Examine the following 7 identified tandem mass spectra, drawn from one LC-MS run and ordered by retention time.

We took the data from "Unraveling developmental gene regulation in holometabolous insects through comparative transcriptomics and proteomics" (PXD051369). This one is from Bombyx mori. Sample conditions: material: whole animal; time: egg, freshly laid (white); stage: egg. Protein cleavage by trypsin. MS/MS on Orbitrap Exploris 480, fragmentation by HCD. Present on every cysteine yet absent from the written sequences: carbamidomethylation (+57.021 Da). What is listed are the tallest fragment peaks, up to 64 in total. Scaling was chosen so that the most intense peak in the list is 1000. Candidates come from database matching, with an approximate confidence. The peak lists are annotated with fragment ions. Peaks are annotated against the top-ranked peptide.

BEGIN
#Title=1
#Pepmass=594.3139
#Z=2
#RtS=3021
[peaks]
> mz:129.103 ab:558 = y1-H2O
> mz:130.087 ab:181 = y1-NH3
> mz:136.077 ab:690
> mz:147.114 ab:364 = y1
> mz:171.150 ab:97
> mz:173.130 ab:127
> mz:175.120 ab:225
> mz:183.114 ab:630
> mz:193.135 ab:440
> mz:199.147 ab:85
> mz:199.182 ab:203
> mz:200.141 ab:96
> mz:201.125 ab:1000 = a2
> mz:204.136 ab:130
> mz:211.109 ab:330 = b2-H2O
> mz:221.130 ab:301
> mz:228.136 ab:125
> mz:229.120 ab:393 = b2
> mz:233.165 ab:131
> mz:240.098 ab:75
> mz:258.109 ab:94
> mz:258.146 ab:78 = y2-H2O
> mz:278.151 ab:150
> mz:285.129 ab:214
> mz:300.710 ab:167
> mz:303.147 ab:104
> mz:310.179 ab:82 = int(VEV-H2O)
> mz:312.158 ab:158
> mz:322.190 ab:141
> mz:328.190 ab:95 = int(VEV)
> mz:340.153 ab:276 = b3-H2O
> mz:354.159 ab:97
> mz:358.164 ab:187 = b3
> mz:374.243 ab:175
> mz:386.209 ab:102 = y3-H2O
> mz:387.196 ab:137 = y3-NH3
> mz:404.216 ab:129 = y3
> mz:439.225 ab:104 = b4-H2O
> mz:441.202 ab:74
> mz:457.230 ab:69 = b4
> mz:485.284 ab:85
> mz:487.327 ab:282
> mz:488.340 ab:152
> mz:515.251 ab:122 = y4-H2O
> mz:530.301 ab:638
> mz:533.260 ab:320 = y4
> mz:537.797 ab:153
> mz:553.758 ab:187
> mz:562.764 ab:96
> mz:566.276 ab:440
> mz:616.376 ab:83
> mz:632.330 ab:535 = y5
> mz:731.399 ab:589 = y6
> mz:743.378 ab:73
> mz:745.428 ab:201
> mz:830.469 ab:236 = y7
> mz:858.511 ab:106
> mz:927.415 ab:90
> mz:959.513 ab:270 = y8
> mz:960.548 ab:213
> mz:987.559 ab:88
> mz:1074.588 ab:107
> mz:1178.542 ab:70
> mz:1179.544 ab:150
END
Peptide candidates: {"EVEVVVEQEK": "very strong"}
Molecular formula: C51H86N12O20
Intensity explained: 44%
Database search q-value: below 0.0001
Organism: Bombyx mori

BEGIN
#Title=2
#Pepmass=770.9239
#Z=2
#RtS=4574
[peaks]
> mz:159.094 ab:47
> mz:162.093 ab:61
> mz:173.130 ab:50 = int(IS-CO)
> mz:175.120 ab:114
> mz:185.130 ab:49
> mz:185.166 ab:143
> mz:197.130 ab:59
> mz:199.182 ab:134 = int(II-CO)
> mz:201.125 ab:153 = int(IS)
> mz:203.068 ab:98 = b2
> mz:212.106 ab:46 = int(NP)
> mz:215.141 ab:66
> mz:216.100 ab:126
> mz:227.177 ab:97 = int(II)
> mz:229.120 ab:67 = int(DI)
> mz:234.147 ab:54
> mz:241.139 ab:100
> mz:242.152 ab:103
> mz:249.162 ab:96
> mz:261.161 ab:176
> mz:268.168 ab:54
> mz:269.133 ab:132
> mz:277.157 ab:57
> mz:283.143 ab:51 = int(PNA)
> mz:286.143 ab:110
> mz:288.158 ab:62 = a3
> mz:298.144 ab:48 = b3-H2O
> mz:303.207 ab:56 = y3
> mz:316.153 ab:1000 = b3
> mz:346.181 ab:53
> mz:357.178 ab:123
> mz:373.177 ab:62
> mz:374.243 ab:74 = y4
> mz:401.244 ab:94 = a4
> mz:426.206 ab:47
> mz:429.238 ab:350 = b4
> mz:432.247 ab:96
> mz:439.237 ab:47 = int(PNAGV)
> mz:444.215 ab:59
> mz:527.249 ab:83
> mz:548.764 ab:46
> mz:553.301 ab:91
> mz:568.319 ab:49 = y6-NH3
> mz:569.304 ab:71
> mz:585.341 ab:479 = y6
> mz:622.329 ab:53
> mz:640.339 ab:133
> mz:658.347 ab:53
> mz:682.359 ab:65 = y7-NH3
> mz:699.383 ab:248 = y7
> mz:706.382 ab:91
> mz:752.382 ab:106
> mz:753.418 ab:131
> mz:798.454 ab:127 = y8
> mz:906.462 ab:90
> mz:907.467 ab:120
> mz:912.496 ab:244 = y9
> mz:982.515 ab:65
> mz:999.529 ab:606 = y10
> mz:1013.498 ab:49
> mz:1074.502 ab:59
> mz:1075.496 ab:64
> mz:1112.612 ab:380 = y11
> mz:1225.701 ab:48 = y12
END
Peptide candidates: {"SDIIISNVNPNAGVK": "very strong"}
Molecular formula: C66H113N19O23
Intensity explained: 59%
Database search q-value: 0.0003

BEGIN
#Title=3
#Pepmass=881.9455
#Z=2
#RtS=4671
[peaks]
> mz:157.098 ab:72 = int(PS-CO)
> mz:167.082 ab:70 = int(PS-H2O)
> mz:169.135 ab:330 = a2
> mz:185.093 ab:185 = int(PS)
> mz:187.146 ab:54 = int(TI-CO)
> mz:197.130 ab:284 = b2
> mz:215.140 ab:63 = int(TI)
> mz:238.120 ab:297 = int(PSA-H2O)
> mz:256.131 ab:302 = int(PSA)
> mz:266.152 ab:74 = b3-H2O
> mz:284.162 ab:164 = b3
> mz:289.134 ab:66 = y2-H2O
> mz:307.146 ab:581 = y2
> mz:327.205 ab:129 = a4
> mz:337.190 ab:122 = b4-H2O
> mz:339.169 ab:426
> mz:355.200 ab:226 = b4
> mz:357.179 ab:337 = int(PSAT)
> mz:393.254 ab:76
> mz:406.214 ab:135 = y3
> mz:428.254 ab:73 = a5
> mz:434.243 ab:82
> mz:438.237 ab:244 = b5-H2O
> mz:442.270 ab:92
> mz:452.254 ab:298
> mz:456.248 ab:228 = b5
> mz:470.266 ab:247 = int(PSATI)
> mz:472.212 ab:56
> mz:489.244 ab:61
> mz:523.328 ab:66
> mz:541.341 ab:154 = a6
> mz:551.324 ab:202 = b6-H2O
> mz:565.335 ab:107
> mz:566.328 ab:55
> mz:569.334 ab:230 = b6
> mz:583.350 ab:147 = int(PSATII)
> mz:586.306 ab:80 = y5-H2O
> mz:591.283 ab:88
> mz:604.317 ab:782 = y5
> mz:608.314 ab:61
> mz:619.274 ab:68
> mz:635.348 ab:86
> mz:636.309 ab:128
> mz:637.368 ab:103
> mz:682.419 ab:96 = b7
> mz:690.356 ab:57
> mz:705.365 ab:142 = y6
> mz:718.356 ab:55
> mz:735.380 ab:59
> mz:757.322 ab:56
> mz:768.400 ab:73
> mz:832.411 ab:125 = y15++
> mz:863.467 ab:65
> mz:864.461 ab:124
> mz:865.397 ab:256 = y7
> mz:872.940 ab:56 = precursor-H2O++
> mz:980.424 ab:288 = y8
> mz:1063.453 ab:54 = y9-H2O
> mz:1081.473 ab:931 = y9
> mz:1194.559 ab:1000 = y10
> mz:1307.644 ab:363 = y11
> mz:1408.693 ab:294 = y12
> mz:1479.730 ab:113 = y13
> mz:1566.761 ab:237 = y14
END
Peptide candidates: {"VPSATIITDCTPTVCK": "very strong"}
Molecular formula: C74H127N19O26S2
Intensity explained: 81%
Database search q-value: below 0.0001
Organism: Bombyx mori

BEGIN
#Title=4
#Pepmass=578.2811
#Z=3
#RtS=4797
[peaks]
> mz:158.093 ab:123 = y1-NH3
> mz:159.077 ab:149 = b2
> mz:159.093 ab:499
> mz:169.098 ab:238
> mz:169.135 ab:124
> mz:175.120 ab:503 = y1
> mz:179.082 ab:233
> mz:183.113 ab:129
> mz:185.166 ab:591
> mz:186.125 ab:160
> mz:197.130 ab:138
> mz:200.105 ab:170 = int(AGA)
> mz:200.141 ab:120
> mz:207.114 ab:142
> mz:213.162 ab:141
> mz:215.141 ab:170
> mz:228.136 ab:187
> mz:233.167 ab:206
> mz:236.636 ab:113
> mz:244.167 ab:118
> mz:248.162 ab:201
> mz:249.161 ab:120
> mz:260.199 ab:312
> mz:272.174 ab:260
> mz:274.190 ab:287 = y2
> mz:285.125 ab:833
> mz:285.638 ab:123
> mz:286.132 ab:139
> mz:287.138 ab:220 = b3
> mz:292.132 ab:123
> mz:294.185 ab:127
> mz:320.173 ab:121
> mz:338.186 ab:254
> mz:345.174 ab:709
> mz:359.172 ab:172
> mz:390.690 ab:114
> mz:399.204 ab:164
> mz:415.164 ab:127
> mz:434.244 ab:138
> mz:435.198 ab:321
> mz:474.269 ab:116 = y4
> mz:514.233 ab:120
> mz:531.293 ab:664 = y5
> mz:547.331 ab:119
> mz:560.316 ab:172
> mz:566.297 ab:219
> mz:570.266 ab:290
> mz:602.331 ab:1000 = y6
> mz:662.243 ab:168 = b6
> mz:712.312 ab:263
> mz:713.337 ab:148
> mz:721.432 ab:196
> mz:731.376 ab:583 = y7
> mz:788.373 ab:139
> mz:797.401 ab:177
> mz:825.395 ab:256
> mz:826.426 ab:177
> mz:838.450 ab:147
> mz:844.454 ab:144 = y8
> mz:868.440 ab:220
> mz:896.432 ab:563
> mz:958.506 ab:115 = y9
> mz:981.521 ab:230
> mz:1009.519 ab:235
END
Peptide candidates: {"SAQMDEINLEAGAEVR": "very strong"}
Molecular formula: C70H117N21O28S
Intensity explained: 27%
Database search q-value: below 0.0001
Organism: Bombyx mori

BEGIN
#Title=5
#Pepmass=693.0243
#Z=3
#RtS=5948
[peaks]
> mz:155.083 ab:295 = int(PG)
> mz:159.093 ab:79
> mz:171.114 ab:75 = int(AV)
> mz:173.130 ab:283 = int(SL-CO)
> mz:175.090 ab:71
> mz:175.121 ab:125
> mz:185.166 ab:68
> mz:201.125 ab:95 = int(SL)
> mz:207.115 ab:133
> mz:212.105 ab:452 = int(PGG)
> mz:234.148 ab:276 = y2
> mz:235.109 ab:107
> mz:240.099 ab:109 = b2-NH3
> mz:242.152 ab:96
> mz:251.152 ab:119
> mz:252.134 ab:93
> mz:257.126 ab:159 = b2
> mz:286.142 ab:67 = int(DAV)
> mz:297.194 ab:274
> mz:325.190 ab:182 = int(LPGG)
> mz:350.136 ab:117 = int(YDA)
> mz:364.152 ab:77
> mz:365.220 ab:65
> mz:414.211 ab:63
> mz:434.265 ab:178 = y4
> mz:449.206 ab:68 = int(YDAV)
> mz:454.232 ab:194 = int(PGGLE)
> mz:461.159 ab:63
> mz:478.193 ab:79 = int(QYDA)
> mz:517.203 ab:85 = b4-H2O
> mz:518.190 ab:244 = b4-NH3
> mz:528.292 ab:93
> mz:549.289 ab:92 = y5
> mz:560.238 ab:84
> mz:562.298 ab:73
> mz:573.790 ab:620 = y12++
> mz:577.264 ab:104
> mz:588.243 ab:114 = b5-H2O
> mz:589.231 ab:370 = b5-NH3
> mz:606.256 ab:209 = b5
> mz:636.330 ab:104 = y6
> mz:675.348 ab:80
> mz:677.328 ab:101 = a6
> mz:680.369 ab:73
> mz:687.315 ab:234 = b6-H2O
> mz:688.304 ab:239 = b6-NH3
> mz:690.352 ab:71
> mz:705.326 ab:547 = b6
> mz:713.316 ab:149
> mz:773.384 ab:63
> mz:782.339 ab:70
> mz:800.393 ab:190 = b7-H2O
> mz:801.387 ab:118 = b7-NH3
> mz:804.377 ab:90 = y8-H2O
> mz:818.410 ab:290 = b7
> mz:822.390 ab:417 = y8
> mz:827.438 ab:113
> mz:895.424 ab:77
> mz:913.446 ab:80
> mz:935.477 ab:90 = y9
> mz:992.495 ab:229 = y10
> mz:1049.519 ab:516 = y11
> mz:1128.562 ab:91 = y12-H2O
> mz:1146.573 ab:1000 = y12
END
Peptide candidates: {"QQYDAVILPGGLEGSDSLSK": "very strong"}
Molecular formula: C90H145N23O33
Intensity explained: 77%
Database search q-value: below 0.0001
Organism: Bombyx mori

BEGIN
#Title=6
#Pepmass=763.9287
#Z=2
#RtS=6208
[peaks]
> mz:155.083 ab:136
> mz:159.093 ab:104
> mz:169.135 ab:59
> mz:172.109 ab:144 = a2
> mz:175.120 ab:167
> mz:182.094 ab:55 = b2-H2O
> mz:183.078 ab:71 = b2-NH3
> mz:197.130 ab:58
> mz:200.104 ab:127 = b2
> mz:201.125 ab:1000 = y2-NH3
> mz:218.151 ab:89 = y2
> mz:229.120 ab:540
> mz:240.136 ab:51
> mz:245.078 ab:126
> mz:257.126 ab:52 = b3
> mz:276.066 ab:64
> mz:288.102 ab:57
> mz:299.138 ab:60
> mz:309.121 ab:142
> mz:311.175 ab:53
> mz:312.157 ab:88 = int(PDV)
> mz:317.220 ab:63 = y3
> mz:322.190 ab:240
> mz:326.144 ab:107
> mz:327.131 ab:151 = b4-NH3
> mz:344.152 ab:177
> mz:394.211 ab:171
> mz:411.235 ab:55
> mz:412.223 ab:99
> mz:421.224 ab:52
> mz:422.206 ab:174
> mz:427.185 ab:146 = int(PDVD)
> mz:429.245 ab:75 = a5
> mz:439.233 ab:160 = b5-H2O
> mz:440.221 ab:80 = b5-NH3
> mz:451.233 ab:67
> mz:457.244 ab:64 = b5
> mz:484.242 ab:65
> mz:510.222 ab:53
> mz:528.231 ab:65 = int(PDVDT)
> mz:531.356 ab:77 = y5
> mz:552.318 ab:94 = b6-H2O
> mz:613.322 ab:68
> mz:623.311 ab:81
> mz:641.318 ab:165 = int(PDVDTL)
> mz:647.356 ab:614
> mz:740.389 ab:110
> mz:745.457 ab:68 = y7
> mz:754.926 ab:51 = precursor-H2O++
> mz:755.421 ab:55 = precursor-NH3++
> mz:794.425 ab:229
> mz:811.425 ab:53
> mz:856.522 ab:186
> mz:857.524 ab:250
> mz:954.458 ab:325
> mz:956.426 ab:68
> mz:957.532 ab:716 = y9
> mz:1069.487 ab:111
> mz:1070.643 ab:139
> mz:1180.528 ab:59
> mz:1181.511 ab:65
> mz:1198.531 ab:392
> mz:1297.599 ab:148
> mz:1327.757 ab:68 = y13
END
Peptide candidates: {"QAGSIIPDVDTLVAK": "very strong"}
Molecular formula: C67H115N17O23
Intensity explained: 39%
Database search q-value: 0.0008
Organism: Bombyx mori

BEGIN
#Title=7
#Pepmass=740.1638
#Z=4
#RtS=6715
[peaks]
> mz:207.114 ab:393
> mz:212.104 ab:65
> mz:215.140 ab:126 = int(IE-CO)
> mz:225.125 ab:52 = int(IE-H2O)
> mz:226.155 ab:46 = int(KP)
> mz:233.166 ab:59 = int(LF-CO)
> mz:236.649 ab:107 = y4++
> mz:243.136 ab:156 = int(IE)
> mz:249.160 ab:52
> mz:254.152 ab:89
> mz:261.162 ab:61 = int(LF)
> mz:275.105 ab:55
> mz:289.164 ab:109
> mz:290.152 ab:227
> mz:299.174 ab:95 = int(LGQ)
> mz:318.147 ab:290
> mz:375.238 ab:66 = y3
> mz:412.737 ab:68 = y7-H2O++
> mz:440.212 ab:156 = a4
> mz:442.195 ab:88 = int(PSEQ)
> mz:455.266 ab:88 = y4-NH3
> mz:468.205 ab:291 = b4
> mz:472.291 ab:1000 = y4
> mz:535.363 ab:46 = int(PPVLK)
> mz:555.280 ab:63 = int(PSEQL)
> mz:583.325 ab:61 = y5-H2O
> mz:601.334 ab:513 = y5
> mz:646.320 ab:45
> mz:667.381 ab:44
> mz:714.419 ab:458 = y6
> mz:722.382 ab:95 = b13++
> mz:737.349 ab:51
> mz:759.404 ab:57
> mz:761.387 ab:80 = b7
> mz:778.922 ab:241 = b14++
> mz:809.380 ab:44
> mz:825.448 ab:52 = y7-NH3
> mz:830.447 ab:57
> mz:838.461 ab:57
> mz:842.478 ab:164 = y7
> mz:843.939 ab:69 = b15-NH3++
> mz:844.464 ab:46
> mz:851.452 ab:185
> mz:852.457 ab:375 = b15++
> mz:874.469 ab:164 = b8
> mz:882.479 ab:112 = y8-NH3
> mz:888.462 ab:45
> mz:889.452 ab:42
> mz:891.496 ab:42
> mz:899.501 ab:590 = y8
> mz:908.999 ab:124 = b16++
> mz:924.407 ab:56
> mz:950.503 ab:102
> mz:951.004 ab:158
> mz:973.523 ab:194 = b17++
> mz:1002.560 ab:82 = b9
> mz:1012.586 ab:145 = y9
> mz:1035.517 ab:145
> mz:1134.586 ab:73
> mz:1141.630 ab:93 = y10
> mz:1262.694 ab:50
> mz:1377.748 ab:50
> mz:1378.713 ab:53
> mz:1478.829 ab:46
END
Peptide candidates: {"VCAHPPVLKPSEQLFIELGQLEPSLR": "strong"}
Molecular formula: C134H217N35O38S
Intensity explained: 69%
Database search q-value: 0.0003